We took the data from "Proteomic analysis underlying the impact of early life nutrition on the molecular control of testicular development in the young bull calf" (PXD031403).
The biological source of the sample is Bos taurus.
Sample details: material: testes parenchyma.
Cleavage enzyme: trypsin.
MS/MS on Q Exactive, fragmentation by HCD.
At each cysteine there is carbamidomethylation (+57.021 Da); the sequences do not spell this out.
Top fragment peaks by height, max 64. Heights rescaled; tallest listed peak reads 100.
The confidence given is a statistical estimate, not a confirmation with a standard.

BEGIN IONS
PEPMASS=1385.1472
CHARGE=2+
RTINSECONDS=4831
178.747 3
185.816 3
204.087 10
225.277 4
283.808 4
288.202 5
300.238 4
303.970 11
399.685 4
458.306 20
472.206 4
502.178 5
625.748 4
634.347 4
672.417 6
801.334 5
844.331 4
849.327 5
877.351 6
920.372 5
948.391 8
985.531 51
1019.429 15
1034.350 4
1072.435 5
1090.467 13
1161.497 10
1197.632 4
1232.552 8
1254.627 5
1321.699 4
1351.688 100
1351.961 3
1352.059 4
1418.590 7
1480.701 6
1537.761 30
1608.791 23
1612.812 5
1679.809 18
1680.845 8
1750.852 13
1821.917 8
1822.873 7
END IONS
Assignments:
  288.20 y2
  458.31 y4
  472.21 VDEQ internal
  502.18 DEQE internal
  672.42 y6
  877.35 b7
  948.39 b8
  985.53 y9
  1019.43 b9
  1090.47 b10
  1161.50 b11
  1197.63 y11
  1232.55 b12
  1254.63 y12
  1351.69 y13
  1418.59 b14
  1480.70 y14
  1537.76 y15
  1608.79 y16
  1679.81 y17
  1750.85 y18
  1821.92 y19
Assignment: FVDEQEEAAAAAGEPGPDPSEVDGLLR, almost certain, 99%
Monoisotopic mass: 2768.2777 Da | Precursor mass error: +0.8 ppm | Explained intensity: 77% | Bond coverage: 14 of 26 | Protein match: Actin-related protein 2/3 complex subunit 5-like protein (ARPC5L, Q5E963) | Protein positions: 23-49 | Organism: Bos taurus